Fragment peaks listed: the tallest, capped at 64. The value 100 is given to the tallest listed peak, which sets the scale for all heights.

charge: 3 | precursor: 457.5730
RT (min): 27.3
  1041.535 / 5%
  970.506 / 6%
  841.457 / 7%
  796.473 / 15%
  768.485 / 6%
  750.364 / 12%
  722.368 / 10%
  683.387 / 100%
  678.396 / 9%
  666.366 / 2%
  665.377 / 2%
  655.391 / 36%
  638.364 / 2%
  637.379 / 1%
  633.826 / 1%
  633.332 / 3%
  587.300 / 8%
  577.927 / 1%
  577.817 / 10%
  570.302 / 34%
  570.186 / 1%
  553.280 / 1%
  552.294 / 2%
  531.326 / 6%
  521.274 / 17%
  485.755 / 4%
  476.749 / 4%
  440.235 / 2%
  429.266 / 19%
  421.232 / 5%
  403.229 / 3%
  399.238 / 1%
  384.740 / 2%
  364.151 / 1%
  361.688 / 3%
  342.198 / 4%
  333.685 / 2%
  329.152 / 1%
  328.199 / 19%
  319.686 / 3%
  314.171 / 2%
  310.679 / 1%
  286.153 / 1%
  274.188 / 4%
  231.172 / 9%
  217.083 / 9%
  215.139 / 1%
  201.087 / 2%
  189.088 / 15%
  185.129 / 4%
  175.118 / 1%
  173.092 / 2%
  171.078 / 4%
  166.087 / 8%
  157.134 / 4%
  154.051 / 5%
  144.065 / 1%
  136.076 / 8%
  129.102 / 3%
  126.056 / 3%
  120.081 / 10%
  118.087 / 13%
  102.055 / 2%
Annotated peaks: 102.055 immonium E | 120.081 immonium F | 136.076 immonium Y | 175.118 y1+ | 189.088 a2+ | 217.083 b2+ | 274.188 y2+ | 314.171 int. EIA | 364.151 int. AEY | 403.229 y3+ | 421.232 y6++ | 476.749 y7-H2O++ | 485.755 y7++ | 521.274 y8++ | 531.326 y4+ | 577.817 y9++ | 633.332 y10-H2O++ | 633.826 y10-NH3++ | 678.396 y5+ | 841.457 y6+ | 970.506 y7+ | 1041.535 y8+
Possible identities:
1. SEIAEYFKEVR: 99%
Molecular formula: C62H95N15O20 | Source protein: Oxaloacetate decarboxylase, alpha subunit (SAMN02745219_00413, A0A1M6BJ42) | Location: 266-276 | Observed mass: 1369.697 Da | Cleavage: one end was not made by the enzyme | Order not fixed by the main ion series: S1-E2

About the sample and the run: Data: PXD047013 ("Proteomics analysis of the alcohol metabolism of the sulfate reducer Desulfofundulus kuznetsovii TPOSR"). The sample analysed here came from Desulfofundulus sp. TPOSR. Conditions of this sample: strain: TPOSR (DSM 110707); genome: GCF_011393055.1; material: cells; time: mid-exponential phase. Protein cleavage by trypsin. The instrument was Orbitrap Exploris 480, and the fragmentation method was HCD.